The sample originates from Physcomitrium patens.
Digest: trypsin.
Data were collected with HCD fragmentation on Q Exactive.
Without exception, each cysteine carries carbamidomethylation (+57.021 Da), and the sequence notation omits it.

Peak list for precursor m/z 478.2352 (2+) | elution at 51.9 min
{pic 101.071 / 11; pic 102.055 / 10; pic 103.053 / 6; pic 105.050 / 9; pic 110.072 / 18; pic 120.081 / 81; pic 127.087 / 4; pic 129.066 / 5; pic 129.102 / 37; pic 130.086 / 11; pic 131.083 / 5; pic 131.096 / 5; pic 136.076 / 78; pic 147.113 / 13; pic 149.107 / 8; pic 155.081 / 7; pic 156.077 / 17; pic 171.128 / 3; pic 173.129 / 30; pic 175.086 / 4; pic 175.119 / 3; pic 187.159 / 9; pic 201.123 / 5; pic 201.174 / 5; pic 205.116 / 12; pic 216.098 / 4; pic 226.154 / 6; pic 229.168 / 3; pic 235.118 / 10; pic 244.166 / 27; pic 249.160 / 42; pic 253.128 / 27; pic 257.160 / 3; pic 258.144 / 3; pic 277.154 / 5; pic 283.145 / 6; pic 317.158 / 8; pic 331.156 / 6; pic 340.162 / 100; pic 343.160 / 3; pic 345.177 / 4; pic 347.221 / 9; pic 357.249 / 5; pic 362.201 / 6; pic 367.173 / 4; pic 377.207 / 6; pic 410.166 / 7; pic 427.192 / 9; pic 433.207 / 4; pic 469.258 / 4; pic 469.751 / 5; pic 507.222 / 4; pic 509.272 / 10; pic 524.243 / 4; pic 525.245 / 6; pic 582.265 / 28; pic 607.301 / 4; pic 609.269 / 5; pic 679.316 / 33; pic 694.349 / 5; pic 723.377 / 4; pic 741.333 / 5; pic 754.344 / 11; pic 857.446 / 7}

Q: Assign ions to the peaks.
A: 340.162 y7++, 136.076 imm. Y, 249.160 a2, 679.316 y7, 582.265 y6, 253.128 y2, 110.072 imm. H, 156.077 y1, 235.118 y2-H2O, 427.192 internal PGGTN, 155.081 internal PG, 331.156 y7-H2O++, 525.245 y5, 277.154 b2, 367.173 y3, 127.087 internal PG-CO, 216.098 internal TN, 524.243 internal PGGTNP

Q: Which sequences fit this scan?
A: {"YLPGGTNPH": "99%"}

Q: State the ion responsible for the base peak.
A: That peak, m/z 340.162, is y7++: the last 7 residues (PGGTNPH), charge 2+.

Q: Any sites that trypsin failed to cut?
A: No site was missed.